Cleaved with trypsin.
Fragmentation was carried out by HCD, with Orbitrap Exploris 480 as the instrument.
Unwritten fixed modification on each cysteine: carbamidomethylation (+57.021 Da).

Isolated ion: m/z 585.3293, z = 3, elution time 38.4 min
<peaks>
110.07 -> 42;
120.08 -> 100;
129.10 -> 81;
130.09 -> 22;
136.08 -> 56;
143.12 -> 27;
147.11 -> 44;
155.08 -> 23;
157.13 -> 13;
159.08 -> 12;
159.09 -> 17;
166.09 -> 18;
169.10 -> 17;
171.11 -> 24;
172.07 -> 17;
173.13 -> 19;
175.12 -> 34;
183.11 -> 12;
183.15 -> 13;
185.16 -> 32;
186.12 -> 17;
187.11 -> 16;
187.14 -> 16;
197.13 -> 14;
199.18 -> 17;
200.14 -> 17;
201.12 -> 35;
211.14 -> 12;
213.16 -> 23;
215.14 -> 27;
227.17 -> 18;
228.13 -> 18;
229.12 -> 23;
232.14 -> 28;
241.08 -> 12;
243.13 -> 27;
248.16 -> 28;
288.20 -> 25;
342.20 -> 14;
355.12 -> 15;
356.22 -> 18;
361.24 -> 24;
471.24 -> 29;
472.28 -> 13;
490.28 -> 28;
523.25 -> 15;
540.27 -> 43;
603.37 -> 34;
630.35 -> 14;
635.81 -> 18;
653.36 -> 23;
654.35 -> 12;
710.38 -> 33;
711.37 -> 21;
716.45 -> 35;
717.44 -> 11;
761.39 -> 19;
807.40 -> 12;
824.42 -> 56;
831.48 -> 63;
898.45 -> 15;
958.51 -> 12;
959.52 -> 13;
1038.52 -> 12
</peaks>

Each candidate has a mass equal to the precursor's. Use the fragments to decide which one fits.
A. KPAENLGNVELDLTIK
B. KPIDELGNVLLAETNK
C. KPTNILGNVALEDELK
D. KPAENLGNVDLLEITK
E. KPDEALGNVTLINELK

Candidate D. Tally of matched b and y ions: 7 for A, 1 for B, 1 for C, 12 for D and 3 for E.

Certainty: secure
Annotation: 129.10 (y1-H2O), 831.48 (y7), 824.42 (b8), 147.11 (y1), 540.27 (b5), 716.45 (y6), 603.37 (y5), 710.38 (b7), 471.24 (internal DLLE), 248.16 (y2), 490.28 (y4), 361.24 (y3), 653.36 (b6), 130.09 (y1-NH3), 356.22 (internal LLE), 523.25 (b5-NH3), 342.20 (internal DLL), 472.28 (y4-H2O), 1038.52 (b10), 807.40 (b8-NH3)